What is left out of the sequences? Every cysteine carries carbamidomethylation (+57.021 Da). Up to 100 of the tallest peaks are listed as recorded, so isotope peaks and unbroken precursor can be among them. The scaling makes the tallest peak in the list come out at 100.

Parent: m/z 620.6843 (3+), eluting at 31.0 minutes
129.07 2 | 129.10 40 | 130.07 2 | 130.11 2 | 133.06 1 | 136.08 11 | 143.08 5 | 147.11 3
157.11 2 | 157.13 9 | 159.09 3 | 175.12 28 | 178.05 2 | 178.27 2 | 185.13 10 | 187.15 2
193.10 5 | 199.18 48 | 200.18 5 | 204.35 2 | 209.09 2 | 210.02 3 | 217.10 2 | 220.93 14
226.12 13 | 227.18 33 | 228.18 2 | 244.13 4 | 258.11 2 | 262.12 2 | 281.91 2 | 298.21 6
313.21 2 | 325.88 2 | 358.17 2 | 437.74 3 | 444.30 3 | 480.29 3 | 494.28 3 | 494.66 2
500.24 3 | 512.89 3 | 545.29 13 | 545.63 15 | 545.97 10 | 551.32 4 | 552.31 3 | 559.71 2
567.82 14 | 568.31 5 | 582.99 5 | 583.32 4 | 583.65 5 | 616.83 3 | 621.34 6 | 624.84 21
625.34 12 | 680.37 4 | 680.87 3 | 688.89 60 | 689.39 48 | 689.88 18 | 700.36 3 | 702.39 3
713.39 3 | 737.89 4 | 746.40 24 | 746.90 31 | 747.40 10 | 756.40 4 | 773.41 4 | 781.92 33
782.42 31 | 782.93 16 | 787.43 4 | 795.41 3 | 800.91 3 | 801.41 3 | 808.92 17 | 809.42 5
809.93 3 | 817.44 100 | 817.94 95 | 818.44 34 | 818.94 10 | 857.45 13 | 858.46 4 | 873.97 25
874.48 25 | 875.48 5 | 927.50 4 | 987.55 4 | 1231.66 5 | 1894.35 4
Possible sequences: {"ILAADKNFITAEELRR": 0.99}
PTMs: none
Molecular formula: C82H138N24O25
Calculated monoisotopic mass: 1859.0265 Da
Intensity explained: 73%
Bond coverage: 12 of 15
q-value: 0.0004
Protein: Alpha-actinin-4 isoform X2 (LOC106612603, A0A1S3SYH7)
Residues: 867-882
Species: Salmo salar
Stretches of unproven order: T10-A11, L14-R15
Peak annotations: [(817.44, "y14^2"), (817.94, "y14^2 iso1"), (688.89, "y11^2"), (199.18, "a2"), (689.39, "y11^2 iso1"), (818.44, "y14^2 iso2"), (781.92, "y13^2"), (227.18, "b2"), (782.42, "y13^2 iso1"), (175.12, "y1"), (873.97, "y15^2"), (746.40, "y12^2"), (624.84, "y10^2"), (808.92, "y14-17^2"), (545.63, "y14^3 iso1"), (567.82, "y9^2"), (545.29, "y14^3"), (857.45, "y7-17"), (625.34, "y10^2 iso1"), (185.13, "int. LA"), (818.94, "y14^2 iso3"), (157.13, "int. LA-28"), (298.21, "b3"), (583.65, "y15^3 iso2"), (809.42, "y14-17^2 iso1"), (582.99, "y15^3"), (568.31, "y9^2 iso1"), (143.08, "int. AA"), (200.18, "a2 iso1"), (987.55, "y8"), (737.89, "y12-17^2"), (680.37, "y11-17^2"), (583.32, "y15^3 iso1"), (773.41, "y13-17^2"), (858.46, "y7-17 iso1"), (756.40, "y6-17"), (244.13, "int. DK"), (809.93, "y14-17^2 iso2"), (680.87, "y11-17^2 iso1"), (494.28, "y8^2"), (700.36, "b13-17^2"), (702.39, "y5"), (437.74, "y7^2"), (444.30, "y3"), (228.18, "b2 iso1"), (258.11, "int. AAD"), (262.12, "int. NF"), (157.11, "y1-18")]

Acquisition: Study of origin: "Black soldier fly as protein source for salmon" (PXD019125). Species: Salmo salar. Experimental condition: material: skin mucus; time: 7 weeks of feeding. Proteins were subjected to digestion with trypsin. Tandem mass spectra were obtained on Q Exactive by means of HCD fragmentation.